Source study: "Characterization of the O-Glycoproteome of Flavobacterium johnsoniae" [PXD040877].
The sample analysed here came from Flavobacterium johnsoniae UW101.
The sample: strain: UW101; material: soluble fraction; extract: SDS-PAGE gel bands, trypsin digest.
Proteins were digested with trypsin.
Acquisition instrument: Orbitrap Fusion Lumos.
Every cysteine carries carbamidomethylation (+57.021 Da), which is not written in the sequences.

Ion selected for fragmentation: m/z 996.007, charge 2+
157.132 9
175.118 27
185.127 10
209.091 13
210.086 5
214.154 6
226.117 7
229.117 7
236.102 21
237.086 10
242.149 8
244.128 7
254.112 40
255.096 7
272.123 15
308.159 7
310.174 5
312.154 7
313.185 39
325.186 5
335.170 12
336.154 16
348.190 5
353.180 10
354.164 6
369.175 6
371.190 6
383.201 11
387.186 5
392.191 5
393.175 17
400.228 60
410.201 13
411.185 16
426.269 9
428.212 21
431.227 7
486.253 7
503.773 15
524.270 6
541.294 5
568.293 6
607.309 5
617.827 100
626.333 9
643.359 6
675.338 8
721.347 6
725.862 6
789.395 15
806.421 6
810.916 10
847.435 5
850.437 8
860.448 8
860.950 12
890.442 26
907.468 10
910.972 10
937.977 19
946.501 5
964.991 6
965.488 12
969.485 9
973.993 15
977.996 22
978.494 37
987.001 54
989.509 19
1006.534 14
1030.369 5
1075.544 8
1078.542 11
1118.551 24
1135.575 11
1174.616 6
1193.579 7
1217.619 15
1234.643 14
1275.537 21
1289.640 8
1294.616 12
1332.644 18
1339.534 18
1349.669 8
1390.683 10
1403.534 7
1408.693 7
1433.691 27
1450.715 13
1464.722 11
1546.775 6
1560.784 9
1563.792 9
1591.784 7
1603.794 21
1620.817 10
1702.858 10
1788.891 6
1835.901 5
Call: (ac)-QTVGLTDVEVTYSRPGAR (0.75)
Peak identities:
ion	m/z
y1	175.118
internal PGA	226.117
internal VE	229.117
a2	244.128
b2-H2O	254.112
b2-NH3	255.096
b2	272.123
b3-H2O	353.180
b3-NH3	354.164
b3	371.190
y4-NH3	383.201
internal GLTD	387.186
y4	400.228
b4-H2O	410.201
b4-NH3	411.185
b4	428.212
y9++	503.773
b5-NH3	524.270
b5	541.294
y10++	568.293
y11++	617.827
y6-NH3	626.333
y6	643.359
y12++	675.338
y13++	725.862
y7-NH3	789.395
y7	806.421
y15++	810.916
y16++	860.448
y16++ isotope	860.950
y8-NH3	890.442
y8	907.468
y17++	910.972
prec-H2O++	987.001
y9-NH3	989.509
y9	1006.534
y10-NH3	1118.551
y10	1135.575
y11-NH3	1217.619
y11	1234.643
y12-NH3	1332.644
y12	1349.669
y13-NH3	1433.691
y13	1450.715
y14-NH3	1546.775
y14	1563.792
b14	1591.784
y15-NH3	1603.794
y15	1620.817
y16-NH3	1702.858